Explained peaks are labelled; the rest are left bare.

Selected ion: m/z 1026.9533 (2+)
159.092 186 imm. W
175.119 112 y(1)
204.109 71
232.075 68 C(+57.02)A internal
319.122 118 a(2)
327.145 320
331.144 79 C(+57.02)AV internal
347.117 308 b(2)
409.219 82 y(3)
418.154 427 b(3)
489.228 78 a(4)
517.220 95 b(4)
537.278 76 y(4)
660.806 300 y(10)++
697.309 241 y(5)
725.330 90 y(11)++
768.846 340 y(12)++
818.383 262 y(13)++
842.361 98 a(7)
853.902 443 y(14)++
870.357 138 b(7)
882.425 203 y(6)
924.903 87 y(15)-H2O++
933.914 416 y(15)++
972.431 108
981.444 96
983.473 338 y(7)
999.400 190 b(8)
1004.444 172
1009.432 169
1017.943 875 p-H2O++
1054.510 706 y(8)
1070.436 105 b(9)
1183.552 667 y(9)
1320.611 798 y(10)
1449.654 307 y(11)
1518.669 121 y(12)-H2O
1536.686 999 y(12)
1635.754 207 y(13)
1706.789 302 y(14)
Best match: WC(+57.02)AVSEHEATK(+57.02)C(+57.02)QSFR [strong, 90%]
Modified residues: carbamidomethylation on C2, carbamidomethylation on K11 and carbamidomethylation on C12
Monoisotopic mass: 2051.8942 Da
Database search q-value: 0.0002
From protein: Serotransferrin (TF, P02787)

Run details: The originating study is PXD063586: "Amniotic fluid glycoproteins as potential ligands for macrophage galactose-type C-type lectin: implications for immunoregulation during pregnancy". Sample source (organism): Homo sapiens. The study tests whether human amniotic fluid glycoproteins bind the macrophage galactose-type C-type lectin (MGL, CLEC10A), a possible immunoregulatory route during pregnancy. Amniotic fluid proteins were isolated by MGL pull-down and by the GalNAc-binding lectins WFL and VVL, and identified by LC-MS/MS. MGL-isolated proteins were also separated by gel into fractions. Sample conditions: material: amniotic fluid. Digestion: trypsin. Source instrument: Orbitrap Exploris 480.